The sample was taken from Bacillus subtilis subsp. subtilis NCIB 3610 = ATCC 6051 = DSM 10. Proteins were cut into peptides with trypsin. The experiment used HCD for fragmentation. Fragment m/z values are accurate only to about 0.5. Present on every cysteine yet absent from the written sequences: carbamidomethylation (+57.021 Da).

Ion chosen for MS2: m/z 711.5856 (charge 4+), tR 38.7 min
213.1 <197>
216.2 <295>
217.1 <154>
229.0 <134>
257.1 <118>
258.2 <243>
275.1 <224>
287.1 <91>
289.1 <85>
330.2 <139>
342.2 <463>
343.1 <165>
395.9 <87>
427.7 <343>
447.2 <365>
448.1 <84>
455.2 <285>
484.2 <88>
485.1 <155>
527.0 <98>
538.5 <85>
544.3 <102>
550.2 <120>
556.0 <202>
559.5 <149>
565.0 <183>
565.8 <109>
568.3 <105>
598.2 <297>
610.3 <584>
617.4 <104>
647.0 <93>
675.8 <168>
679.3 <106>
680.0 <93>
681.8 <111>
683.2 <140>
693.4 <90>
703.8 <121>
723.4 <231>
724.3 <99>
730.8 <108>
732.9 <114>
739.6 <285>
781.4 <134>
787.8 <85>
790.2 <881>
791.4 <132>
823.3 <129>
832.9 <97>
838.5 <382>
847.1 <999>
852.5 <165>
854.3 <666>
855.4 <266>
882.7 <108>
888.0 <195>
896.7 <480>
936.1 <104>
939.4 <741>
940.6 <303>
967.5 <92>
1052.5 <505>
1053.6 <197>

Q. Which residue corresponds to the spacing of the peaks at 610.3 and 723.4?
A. Difference 113.1, in line with leucine or isoleucine (L/I) (residue mass 113.1).

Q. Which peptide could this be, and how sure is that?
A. TNAGCCLHVHTVNNNVISELYGDQK (0.99)

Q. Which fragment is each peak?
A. 216.2 (b2), 257.1 (y2-H2O), 258.2 (y2-NH3), 275.1 (y2), 287.1 (b3), 447.2 (y4), 448.1 (y4+i), 610.3 (y5), 675.8 (b12²⁺), 723.4 (y6), 724.3 (y6+i), 732.9 (b13²⁺), 790.2 (b14²⁺), 847.1 (b15²⁺), 852.5 (y7), 896.7 (b16²⁺), 939.4 (y8), 940.6 (y8+i), 1052.5 (y9), 1053.6 (y9+i)

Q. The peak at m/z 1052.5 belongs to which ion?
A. m/z 1052.5 is labelled y9, which refers to the last 9 residues (ISELYGDQK), charge 1+.

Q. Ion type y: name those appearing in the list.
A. y2, y4, y5, y6, y7, y8 and y9.